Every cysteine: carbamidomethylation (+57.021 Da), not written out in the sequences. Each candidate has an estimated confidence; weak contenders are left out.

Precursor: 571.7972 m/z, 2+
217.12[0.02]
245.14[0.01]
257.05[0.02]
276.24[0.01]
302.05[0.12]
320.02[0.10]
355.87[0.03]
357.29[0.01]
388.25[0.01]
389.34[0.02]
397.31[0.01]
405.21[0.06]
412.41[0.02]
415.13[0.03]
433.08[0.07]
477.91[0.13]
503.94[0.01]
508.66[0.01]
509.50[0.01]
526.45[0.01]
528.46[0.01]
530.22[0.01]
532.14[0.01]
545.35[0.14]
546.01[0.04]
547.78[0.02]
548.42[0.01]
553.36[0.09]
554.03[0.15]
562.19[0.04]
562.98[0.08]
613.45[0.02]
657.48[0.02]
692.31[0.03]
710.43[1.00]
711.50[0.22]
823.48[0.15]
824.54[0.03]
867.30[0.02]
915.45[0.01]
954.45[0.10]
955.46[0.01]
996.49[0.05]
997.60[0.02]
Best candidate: STMLPSHLEK, probability 0.99
Monoisotopic mass: 1141.5801 Da
Matched intensity: 76%
Backbone bonds with an ion: 6 of 9
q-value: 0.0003
Protein's organism: Oryza sativa
Observed mass: 1141.580 Da
Explained peaks: {"b3-H2O": 302.05, "b3": 320.02, "y6 2+": 355.87, "a4": 405.21, "b4-H2O": 415.13, "b4": 433.08, "y8 2+": 477.91, "precursor-H2O 2+": 562.98, "y5": 613.45, "y6-H2O": 692.31, "y6": 710.43, "y6 13C": 711.50, "y7": 823.48, "y7 13C": 824.54, "b8": 867.30, "y8": 954.45, "y8 13C": 955.46, "b9": 996.49, "b9 13C": 997.60}

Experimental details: Source species: Oryza sativa. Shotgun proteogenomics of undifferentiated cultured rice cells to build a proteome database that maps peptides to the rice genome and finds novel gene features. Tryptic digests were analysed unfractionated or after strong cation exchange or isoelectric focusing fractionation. Sample conditions: material: undifferentiated cultured cells; extract: tryptic digest. Digestion was done with trypsin. The instrument was LTQ Orbitrap. The fragment scans are low resolution (about ±0.5 m/z).